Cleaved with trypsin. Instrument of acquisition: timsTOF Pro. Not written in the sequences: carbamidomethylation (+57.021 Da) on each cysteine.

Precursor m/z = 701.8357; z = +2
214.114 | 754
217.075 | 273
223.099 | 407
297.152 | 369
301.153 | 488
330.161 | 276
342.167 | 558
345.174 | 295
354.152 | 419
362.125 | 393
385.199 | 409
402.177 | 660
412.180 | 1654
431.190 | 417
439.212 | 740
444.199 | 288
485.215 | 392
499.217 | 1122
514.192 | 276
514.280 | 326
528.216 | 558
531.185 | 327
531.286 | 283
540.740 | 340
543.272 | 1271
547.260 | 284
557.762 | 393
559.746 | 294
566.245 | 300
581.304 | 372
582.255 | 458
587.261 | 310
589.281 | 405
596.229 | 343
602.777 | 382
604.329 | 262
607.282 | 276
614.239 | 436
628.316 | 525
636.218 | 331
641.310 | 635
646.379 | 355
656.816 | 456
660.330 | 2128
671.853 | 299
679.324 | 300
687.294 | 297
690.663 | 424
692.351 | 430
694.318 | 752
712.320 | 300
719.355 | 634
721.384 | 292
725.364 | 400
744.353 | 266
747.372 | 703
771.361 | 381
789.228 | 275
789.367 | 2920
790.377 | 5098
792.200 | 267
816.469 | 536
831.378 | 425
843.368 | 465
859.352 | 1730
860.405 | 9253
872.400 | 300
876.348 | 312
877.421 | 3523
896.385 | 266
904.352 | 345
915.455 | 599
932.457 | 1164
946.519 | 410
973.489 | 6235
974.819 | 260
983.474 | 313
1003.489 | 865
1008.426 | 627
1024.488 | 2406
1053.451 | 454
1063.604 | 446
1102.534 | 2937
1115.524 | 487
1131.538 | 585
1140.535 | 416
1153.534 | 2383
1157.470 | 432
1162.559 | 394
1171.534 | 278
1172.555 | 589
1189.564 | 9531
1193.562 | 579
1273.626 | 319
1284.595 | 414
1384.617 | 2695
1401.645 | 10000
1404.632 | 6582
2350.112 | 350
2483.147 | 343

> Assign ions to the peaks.
531.286 is y4; 660.330 is y5 +E; 789.367 is y6 +E; 860.405 is y7 +A; 973.489 is y8 +I; 1102.534 is y9 +E; 1189.564 is y10 +S; 301.153 is b3 +NVS; 543.272 is b5 +EI; 872.400 is b8 +AEE; 771.361 is y6-H2O; 843.368 is y7-NH3; 1172.555 is y10-NH3; 412.180 is b4-H2O

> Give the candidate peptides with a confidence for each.
#1 NVSEIAEEQDLR	99%

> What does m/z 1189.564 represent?
That peak, m/z 1189.564, is y10: the last 10 residues (SEIAEEQDLR), charge 1+.

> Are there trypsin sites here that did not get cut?
Zero missed sites.

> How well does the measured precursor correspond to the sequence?
Theoretical m/z 701.8441; mass error -11.9 ppm.